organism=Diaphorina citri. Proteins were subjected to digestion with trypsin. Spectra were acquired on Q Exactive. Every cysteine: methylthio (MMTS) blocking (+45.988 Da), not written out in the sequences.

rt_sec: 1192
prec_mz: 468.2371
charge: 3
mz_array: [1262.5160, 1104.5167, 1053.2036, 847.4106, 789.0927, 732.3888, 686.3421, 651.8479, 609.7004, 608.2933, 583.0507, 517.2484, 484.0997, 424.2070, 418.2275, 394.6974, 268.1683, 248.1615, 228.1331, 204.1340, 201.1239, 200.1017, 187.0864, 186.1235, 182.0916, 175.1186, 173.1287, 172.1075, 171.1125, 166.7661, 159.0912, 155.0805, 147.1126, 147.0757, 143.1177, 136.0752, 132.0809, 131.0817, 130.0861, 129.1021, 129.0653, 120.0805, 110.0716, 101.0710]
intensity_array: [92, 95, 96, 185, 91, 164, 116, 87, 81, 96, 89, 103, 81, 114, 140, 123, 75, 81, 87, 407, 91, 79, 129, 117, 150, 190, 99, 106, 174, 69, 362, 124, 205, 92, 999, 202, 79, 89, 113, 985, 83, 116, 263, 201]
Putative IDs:
#1 AVQAWN[+0.9840]GKEVDGK (almost certain, 99%)
Modified residues: deamidation on N6
Precursor error: +0.4 ppm
Backbone bonds with an ion: 8 of 12
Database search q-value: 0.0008
Protein match: Polyadenylate-binding protein 1-B-like (LOC103508930, A0A1S4EBF7)
Position in protein: 249-261
Taxon: Diaphorina citri
Neutral mass: 1401.689 Da
Order not shown by the fragments: A1-V2, G7-E9, V10-D11
Fragment ions: 101.0710 imm(Q), 129.1021 y1-H2O, 130.0861 y1-NH3, 143.1177 a2, 147.1126 y1, 159.0912 imm(W), 171.1125 b2, 172.1075 QA-CO internal, 186.1235 y2-H2O, 200.1017 QA internal, 204.1340 y2, 228.1331 VQ internal, 418.2275 y4, 424.2070 y8++, 517.2484 y9++, 608.2933 y11-NH3++, 732.3888 y7, 847.4106 y8, 1104.5167 y10